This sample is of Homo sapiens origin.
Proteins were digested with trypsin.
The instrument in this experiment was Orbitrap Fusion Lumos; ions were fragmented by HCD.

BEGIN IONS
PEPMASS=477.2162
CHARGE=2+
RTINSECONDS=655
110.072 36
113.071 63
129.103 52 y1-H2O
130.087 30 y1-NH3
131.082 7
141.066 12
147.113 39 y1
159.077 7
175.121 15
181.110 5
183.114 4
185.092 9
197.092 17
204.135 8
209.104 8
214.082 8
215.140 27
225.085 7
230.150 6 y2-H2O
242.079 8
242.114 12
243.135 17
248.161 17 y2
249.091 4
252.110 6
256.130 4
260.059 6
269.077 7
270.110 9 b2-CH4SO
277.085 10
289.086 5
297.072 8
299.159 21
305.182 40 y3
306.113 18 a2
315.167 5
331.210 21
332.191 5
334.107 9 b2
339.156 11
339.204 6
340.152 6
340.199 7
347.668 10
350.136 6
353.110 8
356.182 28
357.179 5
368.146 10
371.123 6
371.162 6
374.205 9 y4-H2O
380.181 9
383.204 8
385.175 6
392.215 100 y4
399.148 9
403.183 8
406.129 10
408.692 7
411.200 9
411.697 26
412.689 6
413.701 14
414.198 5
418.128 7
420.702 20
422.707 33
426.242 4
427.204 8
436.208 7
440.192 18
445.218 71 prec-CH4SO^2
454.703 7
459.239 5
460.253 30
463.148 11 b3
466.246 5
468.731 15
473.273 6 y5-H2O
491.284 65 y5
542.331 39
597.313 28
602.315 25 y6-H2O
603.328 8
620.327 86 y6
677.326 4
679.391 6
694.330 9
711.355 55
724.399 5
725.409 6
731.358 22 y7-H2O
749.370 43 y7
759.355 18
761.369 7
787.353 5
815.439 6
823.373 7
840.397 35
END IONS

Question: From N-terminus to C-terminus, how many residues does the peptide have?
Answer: 8 amino acid residues.

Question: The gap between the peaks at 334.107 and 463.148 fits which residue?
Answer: The peaks are 129.041 apart, matching glutamate (E) with residue mass 129.043.

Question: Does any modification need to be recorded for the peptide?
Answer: Yes, the peptide bears carbamidomethylation on the N-terminus and oxidation on M1.

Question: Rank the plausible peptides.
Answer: (+57.02)-M(+15.99)EEVSGTK 90%